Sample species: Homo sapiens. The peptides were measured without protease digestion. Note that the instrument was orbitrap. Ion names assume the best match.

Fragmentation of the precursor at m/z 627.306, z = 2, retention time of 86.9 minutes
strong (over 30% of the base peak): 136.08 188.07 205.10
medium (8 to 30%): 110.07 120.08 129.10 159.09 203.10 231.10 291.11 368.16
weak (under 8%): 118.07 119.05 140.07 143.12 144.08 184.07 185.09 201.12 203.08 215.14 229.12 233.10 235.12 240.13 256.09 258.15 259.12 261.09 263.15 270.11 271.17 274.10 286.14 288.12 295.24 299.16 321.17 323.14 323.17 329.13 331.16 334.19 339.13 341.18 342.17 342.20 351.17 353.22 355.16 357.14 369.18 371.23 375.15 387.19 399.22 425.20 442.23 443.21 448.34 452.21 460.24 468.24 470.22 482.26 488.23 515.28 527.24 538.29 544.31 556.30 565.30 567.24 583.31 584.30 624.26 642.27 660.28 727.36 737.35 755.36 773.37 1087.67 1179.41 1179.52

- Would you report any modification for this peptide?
  No, none to report.

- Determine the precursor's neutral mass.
  1252.597 Da, where the mass equals 2 times (m/z − 1.00728).

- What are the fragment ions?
  205.10 y1 | 368.16 y2 | 231.10 b2 | 288.12 b3 | 375.15 b4 | 488.23 b5 | 773.37 b8 | 270.11 b3-H2O | 357.14 b4-H2O | 470.22 b5-H2O | 583.31 b6-H2O | 755.36 b8-H2O | 203.10 a2 | 460.24 a5 | 240.13 GSL-H2O internal | 256.09 EGS-H2O internal | 258.15 GSL internal | 274.10 EGS internal | 286.14 LDG internal | 342.20 LLD internal | 371.23 GSLL internal | 387.19 EGSL internal | 399.22 LLDG internal | 136.08 imm. Y | 159.09 imm. W

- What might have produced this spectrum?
  #1 TEGSLLDGLYW (0.99)

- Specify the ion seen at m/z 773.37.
  m/z 773.37 represents b8, namely the first 8 residues (TEGSLLDG), charge 1+.

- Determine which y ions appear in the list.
  y1 and y2.

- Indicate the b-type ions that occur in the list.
  b2, b3, b4, b5 and b8.